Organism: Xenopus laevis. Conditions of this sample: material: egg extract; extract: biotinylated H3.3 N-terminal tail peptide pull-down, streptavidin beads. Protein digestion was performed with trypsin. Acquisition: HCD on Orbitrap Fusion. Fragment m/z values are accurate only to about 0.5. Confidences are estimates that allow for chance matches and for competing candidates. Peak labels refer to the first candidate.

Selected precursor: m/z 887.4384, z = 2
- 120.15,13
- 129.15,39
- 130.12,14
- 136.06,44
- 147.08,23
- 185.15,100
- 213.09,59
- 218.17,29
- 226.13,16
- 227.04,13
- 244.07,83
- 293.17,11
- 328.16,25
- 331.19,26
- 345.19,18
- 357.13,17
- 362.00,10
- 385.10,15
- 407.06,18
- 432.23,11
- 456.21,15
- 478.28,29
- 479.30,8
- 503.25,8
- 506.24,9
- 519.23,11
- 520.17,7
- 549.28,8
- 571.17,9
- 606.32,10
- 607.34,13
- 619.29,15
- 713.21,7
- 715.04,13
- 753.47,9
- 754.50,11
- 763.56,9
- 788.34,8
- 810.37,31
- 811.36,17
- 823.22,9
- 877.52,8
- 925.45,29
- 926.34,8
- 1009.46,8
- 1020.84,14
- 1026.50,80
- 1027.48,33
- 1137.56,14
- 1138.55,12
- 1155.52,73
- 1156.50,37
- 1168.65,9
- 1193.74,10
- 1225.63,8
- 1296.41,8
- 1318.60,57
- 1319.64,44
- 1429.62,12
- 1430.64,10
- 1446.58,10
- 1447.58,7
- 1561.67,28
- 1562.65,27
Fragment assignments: 147.08 y1 +K, 218.17 y2 +A, 331.19 y3 +L, 478.28 y4 +F, 606.32 y5 +Q, 753.47 y6 +F, 810.37 y7 +G, 925.45 y8 +D, 1026.50 y9 +T, 1155.52 y10 +E, 1318.60 y11 +Y, 1446.58 y12 +Q, 1561.67 y13 +D, 213.09 b2 +VI, 328.16 b3 +D, 456.21 b4 +Q, 619.29 b5 +Y, 1296.41 b11, 129.15 y1-H2O, 1009.46 y9-NH3, 1137.56 y10-H2O, 1429.62 y12-NH3, 185.15 a2, 120.15 Imm-F, 136.06 Imm-Y, 479.30 y4 isotope, 811.36 y7 isotope, 926.34 y8 isotope, 1027.48 y9 isotope, 1156.50 y10 isotope, 1319.64 y11 isotope, 1430.64 y12-NH3 isotope, 1447.58 y12 isotope, 1562.65 y13 isotope
Interpretation: VIDQYETDGFQFLAK
P(correct): 99%
Mods: none
Calculated monoisotopic mass: 1772.8621 Da
Mass error: +0.1 ppm
Intensity explained: 71%
Source protein: Ubiquitin-like modifier-activating enzyme ATG7 (LOC108704011, A0A8J1MYJ6)
Position in protein: 655-669
Organism: Xenopus laevis
Precursor neutral mass: 1772.862 Da